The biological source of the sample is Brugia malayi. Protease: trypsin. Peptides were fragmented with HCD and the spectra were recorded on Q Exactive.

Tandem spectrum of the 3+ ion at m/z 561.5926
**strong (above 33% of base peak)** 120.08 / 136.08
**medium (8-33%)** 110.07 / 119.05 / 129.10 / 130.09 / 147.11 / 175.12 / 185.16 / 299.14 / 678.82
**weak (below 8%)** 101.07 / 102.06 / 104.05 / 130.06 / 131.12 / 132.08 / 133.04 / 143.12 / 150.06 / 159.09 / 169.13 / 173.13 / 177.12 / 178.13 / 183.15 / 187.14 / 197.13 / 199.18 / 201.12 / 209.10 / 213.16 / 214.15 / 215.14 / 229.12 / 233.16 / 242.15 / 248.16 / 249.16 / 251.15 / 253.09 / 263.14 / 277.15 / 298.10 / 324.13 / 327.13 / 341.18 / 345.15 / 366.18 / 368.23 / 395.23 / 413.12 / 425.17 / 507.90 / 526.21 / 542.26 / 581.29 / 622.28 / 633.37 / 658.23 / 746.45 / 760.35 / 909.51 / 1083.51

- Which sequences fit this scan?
  YYIC[Carbamidomethyl]HDLHADFTK
ID confidence: almost certain
Next best: none close

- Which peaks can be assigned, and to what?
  {"immonium H": 110.07, "immonium F": 120.08, "y1-H2O": 129.10, "y1-NH3": 130.09, "immonium C(cam)": 133.04, "immonium Y": 136.08, "y1": 147.11, "internal DL-CO": 201.12, "internal HA": 209.10, "internal DL": 229.12, "y2": 248.16, "internal YI-CO": 249.16, "internal LH": 251.15, "internal HD": 253.09, "internal YI": 277.15, "internal C[Carbamidomethyl]H": 298.10, "a2": 299.14, "internal HAD": 324.13, "b2": 327.13, "internal HDL": 366.18, "y3": 395.23, "internal C[Carbamidomethyl]HD": 413.12, "internal IC[Carbamidomethyl]HD": 526.21, "y9^2": 542.26, "y5": 581.29, "y10^2": 622.28, "y11^2": 678.82, "y12^2": 760.35, "y9": 1083.51}